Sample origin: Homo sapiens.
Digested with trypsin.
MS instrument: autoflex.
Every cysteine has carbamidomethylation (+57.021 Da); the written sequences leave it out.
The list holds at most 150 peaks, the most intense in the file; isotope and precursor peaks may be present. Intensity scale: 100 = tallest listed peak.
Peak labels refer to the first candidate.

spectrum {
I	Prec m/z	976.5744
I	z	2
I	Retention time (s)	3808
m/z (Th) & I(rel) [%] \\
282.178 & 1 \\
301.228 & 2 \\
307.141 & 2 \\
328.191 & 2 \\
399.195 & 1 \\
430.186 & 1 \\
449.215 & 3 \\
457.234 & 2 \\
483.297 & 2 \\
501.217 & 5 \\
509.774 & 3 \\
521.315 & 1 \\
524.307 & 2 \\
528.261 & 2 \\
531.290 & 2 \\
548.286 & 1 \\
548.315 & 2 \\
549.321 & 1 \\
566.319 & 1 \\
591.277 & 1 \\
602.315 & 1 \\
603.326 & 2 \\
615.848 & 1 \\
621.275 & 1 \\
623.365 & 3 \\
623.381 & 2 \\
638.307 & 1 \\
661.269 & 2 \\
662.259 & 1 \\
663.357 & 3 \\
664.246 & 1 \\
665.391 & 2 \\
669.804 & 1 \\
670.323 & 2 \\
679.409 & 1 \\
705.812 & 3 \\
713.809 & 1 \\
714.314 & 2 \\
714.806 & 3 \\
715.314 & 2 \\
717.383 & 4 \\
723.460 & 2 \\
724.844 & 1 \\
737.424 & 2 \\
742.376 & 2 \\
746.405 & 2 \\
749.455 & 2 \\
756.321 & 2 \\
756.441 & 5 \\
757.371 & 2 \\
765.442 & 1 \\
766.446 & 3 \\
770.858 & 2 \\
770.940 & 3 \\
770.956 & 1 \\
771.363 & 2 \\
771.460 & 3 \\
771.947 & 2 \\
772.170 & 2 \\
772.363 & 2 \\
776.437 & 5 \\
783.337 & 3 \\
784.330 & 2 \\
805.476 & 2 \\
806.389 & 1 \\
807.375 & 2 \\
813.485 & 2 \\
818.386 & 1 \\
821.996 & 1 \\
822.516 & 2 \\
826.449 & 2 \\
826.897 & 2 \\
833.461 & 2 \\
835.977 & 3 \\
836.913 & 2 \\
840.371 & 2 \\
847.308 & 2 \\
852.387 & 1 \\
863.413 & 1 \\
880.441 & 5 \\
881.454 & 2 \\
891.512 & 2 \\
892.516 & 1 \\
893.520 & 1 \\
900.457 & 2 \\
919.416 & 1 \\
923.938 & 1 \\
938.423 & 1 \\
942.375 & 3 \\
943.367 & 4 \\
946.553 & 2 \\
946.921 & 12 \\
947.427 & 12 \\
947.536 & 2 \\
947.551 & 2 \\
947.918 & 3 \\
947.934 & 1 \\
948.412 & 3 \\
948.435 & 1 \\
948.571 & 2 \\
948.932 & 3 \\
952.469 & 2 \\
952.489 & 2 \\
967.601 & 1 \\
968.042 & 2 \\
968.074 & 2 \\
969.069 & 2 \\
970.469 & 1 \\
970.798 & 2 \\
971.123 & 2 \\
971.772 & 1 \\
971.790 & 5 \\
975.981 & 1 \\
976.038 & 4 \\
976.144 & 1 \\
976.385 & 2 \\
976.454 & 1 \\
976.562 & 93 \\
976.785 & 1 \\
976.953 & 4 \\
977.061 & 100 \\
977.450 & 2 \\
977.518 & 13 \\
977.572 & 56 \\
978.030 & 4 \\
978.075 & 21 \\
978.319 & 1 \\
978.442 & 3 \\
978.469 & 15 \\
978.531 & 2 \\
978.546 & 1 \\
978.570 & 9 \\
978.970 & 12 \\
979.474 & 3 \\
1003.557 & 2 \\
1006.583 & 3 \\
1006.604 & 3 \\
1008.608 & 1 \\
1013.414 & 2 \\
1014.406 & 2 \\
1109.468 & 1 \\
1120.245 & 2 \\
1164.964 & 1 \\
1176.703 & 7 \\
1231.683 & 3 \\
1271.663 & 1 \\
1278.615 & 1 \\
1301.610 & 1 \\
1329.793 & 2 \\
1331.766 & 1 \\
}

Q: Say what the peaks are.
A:
y4: 524.307
y5: 623.381
y10: 1006.583
y12: 1176.703
y15²⁺: 770.940
y17²⁺: 891.512
b6: 663.357
b7: 776.437
b8: 833.461
b9: 946.553
b10: 1003.557
b12²⁺: 566.319
b13²⁺: 615.848
b14²⁺: 665.391
b16²⁺: 765.442
b17²⁺: 821.996
y16-NH3²⁺: 826.449
b16-H2O²⁺: 756.441
b17-NH3²⁺: 813.485
precursor-NH3²⁺: 968.042

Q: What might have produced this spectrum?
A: VALQHNLGIGGAVVVTLYK
How sure: almost certain
Runners-up: none

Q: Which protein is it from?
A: Sterol carrier protein 2 (SCP2, P22307), residues 386 to 404.

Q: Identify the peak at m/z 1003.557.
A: m/z 1003.557 is b10: the first 10 residues (VALQHNLGIG), charge 1+.